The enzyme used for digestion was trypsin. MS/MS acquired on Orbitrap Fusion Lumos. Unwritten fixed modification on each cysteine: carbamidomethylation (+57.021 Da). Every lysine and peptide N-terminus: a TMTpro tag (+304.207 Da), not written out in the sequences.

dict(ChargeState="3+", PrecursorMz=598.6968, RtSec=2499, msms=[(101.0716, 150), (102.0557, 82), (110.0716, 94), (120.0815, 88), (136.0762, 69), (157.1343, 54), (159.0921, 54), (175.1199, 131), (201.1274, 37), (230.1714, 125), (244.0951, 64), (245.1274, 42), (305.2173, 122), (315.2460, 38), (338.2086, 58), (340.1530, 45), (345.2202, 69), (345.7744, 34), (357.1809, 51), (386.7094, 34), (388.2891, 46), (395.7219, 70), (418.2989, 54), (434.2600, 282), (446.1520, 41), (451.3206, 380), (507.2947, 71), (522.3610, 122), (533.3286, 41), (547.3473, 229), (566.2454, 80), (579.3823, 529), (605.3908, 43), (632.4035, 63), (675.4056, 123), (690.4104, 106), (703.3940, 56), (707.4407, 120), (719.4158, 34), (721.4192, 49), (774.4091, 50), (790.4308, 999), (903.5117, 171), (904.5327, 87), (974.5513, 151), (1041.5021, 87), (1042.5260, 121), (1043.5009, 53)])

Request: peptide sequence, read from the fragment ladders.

The neutral mass calculated from the precursor m/z 598.6968 and charge 3+ is 1793.069 Da.

The y-ion series, read from the C-terminus, with a start of 19.018 (water plus a proton):
y1 451.3206: +432.3028 = K(+304.21)
y2 522.3610: +71.0404 = A
y3 579.3823: +57.0213 = G
y4 707.4407: +128.0584 = Q
Between the last y ion and the whole peptide (MH+): 1086.64 = a gap (residues unknown)

b series (read from the N-terminus; start 1.007, a proton):
b1 434.2600: +433.2527 = E with the terminal +304.21
b2 547.3473: +113.0873 = L/I
b3 675.4056: +128.0583 = Q
b4 790.4308: +115.0252 = D
b5 903.5117: +113.0809 = L/I
b6 974.5513: +71.0396 = A

b 974.5513 plus y 707.4407 differs from the neutral mass plus two protons by 113.09 = L/I

ELQDLALQGAK is the matched peptide, and its calculated mass is 1793.054 Da. The mass differences alone cannot distinguish L from I.

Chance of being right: 99%
Assignments:
- y1, 451.3206
- y2, 522.3610
- y3, 579.3823
- y4, 707.4407
- b1, 434.2600
- b2, 547.3473
- b3, 675.4056
- b4, 790.4308
- b5, 903.5117
- b6, 974.5513
- y4-NH3, 690.4104
- int. QD, 244.0951
- int. LQD, 357.1809
- immonium Q, 101.0716
- immonium E, 102.0557
- whole tag, 305.2173